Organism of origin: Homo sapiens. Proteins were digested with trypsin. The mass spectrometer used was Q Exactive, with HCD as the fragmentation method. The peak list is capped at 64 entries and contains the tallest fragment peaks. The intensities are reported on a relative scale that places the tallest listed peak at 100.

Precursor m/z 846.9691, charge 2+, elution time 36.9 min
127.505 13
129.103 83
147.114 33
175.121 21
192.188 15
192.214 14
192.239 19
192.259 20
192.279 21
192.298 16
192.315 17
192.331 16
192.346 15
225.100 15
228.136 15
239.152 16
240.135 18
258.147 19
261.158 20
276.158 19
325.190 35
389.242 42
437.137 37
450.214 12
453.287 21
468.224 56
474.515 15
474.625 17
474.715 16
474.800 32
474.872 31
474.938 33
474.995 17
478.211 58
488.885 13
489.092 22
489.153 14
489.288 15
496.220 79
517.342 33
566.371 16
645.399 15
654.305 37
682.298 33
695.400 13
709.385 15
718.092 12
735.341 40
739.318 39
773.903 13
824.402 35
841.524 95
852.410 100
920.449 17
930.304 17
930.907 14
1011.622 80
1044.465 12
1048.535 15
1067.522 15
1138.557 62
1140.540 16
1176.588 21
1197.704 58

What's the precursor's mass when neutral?
The expression (m/z − 1.00728) × 2 evaluates to 1691.924 Da.

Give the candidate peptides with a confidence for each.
{"AAESHWGLPVQKLEK": "firm"}

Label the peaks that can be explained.
y_1 at 147.11, y_2 at 276.16, y_3 at 389.24, y_4 at 517.34, y_5 at 645.40, y_7 at 841.52, y_9 at 1011.62, y_10 at 1197.70, b_5 at 496.22, b_6 at 682.30, b_7 at 739.32, b_8 at 852.41, b_10 at 1048.54, b_11 at 1176.59, b_13++ at 709.39, b_14++ at 773.90, y_1-H2O at 129.10, y_2-H2O at 258.15, b_5-H2O at 478.21, a_5 at 468.22, a_6 at 654.31, int(SH) at 225.10, int(VQ) at 228.14, int(PVQ) at 325.19, int(PVQK) at 453.29, int(PVQKL) at 566.37

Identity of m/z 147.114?
m/z 147.114 is labelled y_1, which refers to the last residue (K), charge 1+.

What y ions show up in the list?
y1, y2, y3, y4, y5, y7, y9 and y10.